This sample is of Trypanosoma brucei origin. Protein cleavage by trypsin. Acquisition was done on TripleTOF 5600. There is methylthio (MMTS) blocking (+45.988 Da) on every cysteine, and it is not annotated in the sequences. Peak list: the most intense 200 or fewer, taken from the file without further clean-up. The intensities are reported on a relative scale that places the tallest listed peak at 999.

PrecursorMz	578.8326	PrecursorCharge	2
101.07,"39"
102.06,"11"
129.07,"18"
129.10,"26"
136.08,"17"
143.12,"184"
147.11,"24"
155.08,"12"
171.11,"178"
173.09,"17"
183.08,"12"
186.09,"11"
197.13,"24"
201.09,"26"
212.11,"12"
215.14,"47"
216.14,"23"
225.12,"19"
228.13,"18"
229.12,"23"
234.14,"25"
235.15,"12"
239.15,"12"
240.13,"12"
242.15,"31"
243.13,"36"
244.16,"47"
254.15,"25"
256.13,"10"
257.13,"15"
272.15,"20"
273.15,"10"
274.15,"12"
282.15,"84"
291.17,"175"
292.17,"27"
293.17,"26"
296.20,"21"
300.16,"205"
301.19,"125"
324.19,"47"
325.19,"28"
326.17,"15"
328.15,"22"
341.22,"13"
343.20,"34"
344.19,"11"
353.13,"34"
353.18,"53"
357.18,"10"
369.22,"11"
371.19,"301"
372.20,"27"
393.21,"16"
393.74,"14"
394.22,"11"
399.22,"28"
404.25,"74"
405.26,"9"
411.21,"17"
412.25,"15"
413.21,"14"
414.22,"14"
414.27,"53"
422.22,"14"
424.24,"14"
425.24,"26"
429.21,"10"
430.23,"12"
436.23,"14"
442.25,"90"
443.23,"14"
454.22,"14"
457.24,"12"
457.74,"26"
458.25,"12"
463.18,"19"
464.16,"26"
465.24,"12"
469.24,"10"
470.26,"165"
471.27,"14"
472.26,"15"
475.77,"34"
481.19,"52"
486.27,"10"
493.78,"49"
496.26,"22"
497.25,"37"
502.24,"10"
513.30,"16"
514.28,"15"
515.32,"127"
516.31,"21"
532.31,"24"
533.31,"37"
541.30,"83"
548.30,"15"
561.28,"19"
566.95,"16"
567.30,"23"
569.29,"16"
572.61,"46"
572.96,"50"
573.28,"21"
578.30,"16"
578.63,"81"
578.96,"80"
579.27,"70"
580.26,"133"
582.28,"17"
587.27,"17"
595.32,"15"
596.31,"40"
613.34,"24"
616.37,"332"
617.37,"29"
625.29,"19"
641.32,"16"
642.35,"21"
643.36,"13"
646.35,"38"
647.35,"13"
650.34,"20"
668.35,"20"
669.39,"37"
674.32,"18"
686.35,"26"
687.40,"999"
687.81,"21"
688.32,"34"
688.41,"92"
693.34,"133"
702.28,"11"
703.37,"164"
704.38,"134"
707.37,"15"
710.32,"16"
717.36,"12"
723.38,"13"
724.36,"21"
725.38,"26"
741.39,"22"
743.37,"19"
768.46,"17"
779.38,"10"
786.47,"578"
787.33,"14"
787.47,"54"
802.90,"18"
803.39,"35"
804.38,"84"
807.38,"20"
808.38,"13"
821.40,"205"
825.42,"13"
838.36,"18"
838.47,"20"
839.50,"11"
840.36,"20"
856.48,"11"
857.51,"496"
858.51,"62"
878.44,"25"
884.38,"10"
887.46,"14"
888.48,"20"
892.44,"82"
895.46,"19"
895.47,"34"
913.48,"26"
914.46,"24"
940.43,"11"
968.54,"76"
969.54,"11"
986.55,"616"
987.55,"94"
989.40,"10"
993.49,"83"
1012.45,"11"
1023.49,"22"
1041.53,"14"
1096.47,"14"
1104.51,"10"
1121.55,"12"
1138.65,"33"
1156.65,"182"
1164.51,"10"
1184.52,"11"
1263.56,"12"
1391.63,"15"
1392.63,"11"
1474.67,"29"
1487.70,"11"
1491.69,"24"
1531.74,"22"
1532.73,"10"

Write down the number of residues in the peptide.
12 residues in total.

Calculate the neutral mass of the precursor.
Taking the proton mass 1.00728 off the m/z and then multiplying by 2 gives 1155.651 Da.

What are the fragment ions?
102.06 immonium E; 129.10 y1-H2O; 143.12 a2; 147.11 y1; 155.08 internal-GP; 171.11 b2; 173.09 internal-AT; 183.08 internal-EA-H2O; 197.13 internal-TL-H2O; 201.09 internal-EA; 215.14 internal-TL; 229.12 internal-VE; 244.16 y2; 282.15 b3-H2O; 300.16 b3; 301.19 y3; 343.20 a4; 353.18 b4-H2O; 371.19 b4; 372.20 b4 isotope; 393.74 y8^2; 414.27 y4; 470.26 b5; 471.27 b5 isotope; 493.78 y10^2; 513.30 a6; 515.32 y5; 541.30 b6; 616.37 y6; 617.37 y6 isotope; 642.35 b7; 669.39 y7-H2O; 687.40 y7; 688.41 y7 isotope; 725.38 b8-H2O; 768.46 y8-H2O; 786.47 y8; 787.47 y8 isotope; 838.47 b9-H2O; 839.50 y9-H2O; 856.48 b9; 857.51 y9; 858.51 y9 isotope; 968.54 y10-H2O; 969.54 y10-H2O isotope; 986.55 y10; 987.55 y10 isotope; 1156.65 prec

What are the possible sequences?
1. AVEAVATTLGPK 99%